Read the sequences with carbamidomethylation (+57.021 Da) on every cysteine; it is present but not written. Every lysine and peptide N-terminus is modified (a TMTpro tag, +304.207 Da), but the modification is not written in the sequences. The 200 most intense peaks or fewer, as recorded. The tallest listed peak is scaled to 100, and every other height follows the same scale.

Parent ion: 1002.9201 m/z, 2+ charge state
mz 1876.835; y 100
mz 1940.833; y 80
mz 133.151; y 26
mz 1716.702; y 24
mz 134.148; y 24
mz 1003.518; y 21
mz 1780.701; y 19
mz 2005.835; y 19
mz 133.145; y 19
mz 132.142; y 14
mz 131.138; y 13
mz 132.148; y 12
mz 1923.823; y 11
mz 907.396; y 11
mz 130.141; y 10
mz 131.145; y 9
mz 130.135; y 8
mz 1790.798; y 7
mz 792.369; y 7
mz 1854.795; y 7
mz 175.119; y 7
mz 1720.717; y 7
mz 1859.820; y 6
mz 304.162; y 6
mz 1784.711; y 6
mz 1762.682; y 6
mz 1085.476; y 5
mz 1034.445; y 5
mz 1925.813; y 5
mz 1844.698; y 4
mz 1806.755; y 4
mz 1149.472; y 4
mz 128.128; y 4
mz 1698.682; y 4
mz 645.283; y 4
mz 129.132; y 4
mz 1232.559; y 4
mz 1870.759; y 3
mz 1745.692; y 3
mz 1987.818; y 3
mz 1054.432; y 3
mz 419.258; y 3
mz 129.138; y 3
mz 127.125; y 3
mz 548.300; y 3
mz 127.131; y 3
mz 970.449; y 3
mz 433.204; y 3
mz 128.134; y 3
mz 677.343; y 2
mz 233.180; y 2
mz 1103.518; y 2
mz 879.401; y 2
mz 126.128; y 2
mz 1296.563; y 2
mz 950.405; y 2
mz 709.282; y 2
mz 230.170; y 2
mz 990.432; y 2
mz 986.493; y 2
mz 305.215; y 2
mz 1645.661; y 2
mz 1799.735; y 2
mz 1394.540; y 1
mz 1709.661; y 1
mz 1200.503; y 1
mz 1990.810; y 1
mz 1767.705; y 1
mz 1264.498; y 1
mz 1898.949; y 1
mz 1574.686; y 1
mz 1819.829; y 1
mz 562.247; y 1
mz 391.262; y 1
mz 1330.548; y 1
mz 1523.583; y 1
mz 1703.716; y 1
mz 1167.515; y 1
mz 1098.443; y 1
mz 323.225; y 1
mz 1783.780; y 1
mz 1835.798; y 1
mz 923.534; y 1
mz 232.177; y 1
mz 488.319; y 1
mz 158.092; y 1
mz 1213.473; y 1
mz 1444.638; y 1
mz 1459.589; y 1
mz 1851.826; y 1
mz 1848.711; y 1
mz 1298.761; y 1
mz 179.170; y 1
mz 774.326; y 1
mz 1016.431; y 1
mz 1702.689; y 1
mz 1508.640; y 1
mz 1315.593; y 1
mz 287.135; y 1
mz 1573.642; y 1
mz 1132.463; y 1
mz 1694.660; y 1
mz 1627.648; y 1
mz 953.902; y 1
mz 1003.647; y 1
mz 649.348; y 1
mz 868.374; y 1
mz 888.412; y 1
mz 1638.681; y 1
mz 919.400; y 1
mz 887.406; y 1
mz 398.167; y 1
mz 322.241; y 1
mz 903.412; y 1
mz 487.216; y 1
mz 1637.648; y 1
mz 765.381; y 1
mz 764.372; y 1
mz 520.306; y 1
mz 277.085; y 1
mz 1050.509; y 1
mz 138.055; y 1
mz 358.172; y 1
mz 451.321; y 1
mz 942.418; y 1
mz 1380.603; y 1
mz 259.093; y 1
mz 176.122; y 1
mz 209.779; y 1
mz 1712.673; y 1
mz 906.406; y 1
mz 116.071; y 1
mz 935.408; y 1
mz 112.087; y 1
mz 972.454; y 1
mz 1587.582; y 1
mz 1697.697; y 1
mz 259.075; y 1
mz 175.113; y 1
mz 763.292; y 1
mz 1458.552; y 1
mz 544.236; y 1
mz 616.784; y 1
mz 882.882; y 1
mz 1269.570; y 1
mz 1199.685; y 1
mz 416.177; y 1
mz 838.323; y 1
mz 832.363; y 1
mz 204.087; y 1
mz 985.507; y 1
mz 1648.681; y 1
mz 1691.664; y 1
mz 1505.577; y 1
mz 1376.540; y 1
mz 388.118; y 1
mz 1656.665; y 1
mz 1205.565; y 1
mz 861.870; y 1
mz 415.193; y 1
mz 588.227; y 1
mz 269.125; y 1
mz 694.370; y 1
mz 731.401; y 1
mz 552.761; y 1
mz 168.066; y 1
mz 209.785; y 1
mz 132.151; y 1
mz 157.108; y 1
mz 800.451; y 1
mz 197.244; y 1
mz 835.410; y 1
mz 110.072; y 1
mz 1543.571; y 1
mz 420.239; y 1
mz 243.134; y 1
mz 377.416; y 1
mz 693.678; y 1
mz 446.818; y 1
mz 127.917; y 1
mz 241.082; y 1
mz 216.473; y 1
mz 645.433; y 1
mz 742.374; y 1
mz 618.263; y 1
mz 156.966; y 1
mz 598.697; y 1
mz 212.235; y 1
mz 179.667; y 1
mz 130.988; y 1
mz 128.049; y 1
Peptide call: NEEDDM[+15.9949]LEM[+15.9949]EEER
Posterior probability: 0.90
Runners-up: n/a
Modified residues: oxidation on M6 and oxidation on M9
Molecular formula: C72[13C]7H126N18[15N]2O36S2
Precursor mass error: -0.2 ppm
Bonds covered: 12 of 12
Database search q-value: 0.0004
Taxon: Python bivittatus
Precursor neutral mass: 2003.826 Da
Order not shown by the fragments: none
Marked peaks: 133.151 = tag reporter | 134.148 = tag reporter | 133.145 = tag reporter | 132.142 = tag reporter | 131.138 = tag reporter | 132.148 = tag reporter | 907.396 = b5 | 130.141 = tag reporter | 131.145 = tag reporter | 130.135 = tag reporter | 792.369 = b4 | 175.119 = y1 | 304.162 = y2 | 1034.445 = y8-CH4SO | 1149.472 = y9-CH4SO | 128.128 = tag reporter | 645.283 = y5-CH4SO | 129.132 = tag reporter | 1232.559 = b8-CH4SO | 1054.432 = b6 | 419.258 = b1 | 129.138 = tag reporter | 127.125 = tag reporter | 548.300 = b2 | 127.131 = tag reporter | 433.204 = y3 | 128.134 = tag reporter | 677.343 = b3 | 1103.518 = b7-CH4SO | 879.401 = a5 | 126.128 = tag reporter | 1296.563 = b8 | 709.282 = y5 | 990.432 = b6-CH4SO | 305.215 = cleaved tag | 1264.498 = y10-CH4SO | 562.247 = y4 | 391.262 = a1 | 1167.515 = b7 | 1098.443 = y8 | 158.092 = y1-NH3 | 1213.473 = y9 | 774.326 = y6-CH4SO | 1508.640 = b10-CH4SO | 287.135 = y2-NH3 | 649.348 = a3 | 888.412 = y7-CH4SO isotope | 887.406 = y7-CH4SO | 764.372 = a4 | 520.306 = a2 | 176.122 = y1 isotope | 112.087 = imm. R-NH3 | 544.236 = y4-H2O | 416.177 = y3-NH3 | 838.323 = y6 | 415.193 = y3-H2O | 132.151 = tag reporter | 157.108 = y1-H2O

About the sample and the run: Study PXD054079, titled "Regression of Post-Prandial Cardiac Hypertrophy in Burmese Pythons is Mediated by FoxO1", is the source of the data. This sample is of Python bivittatus origin. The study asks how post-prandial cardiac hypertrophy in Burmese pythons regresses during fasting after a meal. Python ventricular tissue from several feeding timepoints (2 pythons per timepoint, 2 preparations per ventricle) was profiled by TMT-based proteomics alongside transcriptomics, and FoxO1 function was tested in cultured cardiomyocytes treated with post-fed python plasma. For digestion, trypsin was used. The mass spectrometer was Q Exactive HF-X. Peaks come from MaxQuant's processed lists, in which most multiply charged fragments are given as 1+.